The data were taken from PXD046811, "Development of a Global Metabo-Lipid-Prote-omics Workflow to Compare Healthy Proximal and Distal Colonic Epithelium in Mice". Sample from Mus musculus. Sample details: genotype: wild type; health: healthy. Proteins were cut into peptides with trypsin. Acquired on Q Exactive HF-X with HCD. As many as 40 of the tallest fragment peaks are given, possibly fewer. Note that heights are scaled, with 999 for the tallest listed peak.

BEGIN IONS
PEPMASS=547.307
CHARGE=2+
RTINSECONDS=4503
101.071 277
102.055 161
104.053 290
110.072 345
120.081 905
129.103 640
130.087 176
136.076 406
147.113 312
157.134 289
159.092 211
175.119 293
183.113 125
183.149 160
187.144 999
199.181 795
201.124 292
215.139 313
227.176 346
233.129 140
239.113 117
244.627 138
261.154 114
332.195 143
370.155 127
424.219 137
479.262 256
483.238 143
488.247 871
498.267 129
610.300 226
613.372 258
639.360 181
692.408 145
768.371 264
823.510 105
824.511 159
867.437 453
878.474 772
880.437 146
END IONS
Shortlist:
  LIVSAWYNK (secure, 99%)
Calculated mass: 1092.5968 Da | Share of listed intensity explained: 33% | Cleavages seen: 6 of 8 | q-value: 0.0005 | Organism: Mus musculus | Measured neutral mass: 1092.599 Da | Order taken from the database: S4-A5
Identified fragments:
129.103 → y1-H2O+
130.087 → y1-NH3+
136.076 → immonium Y
147.113 → y1+
159.092 → immonium W
199.181 → a2+
227.176 → b2+
261.154 → y2+
424.219 → y3+
610.300 → y4+
768.371 → y6+
867.437 → y7+